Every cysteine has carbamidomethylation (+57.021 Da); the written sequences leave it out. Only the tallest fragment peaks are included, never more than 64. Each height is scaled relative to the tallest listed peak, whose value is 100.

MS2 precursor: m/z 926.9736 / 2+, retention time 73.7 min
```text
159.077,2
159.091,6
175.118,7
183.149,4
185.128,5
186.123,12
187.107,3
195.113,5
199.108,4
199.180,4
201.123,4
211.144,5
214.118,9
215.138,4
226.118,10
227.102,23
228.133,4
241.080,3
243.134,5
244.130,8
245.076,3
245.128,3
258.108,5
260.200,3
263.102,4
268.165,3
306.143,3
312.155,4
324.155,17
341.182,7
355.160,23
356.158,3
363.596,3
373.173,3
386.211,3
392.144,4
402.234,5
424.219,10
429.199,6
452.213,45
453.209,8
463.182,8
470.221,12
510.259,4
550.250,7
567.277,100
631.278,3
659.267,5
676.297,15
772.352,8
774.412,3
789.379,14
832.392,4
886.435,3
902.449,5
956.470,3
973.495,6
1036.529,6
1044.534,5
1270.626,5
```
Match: NVFDEAILAALEPPEQP (confidence 99%)
Modifications: none
Calculated monoisotopic mass: 1851.9254 Da
Intensity explained: 75%
Bond coverage: 10 of 16
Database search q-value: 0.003
Peak identities: y2 at 244.130 | y3 at 373.173 | y4 at 470.221 | y5 at 567.277 | b2 at 214.118 | b6 at 676.297 | b7 at 789.379 | b8 at 902.449 | b9 at 973.495 | b10 at 1044.534 | y2-H2O at 226.118 | y2-NH3 at 227.102 | y3-H2O at 355.160 | y4-H2O at 452.213 | y5-NH3 at 550.250 | b6-NH3 at 659.267 | b7-NH3 at 772.352 | b9-NH3 at 956.470 | a2 at 186.123 | int AI at 185.128 | int PP at 195.113 | int LE-CO at 215.138 | int LE at 243.134 | int DE at 245.076 | int EQ at 258.108 | int FD at 263.102 | int EPP-H2O at 306.143 | int EPP at 324.155 | int FDE at 392.144 | int DEAI at 429.199 | int FDEA at 463.182

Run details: For digestion, trypsin was used. Tandem mass spectra were obtained on Orbitrap Fusion Lumos.